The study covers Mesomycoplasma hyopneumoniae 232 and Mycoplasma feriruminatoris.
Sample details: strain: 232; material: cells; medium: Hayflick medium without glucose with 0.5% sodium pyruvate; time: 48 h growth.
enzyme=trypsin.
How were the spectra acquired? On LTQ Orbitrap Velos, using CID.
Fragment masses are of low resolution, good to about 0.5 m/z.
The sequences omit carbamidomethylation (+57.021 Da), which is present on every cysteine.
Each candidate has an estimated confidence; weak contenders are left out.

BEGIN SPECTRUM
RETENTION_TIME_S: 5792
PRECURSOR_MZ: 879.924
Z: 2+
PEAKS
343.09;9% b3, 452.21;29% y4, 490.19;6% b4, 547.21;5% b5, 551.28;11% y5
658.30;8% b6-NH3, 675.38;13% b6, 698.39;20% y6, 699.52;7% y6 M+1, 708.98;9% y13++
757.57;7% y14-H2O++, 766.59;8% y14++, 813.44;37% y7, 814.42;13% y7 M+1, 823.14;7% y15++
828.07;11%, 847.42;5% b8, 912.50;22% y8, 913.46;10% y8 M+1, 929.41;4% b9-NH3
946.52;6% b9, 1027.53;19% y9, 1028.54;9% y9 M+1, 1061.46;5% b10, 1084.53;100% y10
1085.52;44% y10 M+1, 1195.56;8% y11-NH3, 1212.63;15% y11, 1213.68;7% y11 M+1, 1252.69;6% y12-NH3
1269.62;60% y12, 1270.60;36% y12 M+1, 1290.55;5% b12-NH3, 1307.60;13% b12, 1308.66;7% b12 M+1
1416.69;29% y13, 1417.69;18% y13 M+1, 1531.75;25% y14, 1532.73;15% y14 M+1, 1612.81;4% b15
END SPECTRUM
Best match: NLDFGQGDVDFVSAFK
Estimated probability: 0.99
Modifications: none | Chemical formula: C80H115N19O26 | Intensity explained: 98% | Bonds covered: 13 of 15 | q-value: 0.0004 | Protein match: L-ribulose-5-phosphate 3-epimerase (sgaU, Q600L5) | Location: 238-253 | Species: Mesomycoplasma hyopneumoniae | Residues the ladder does not order: S13-F15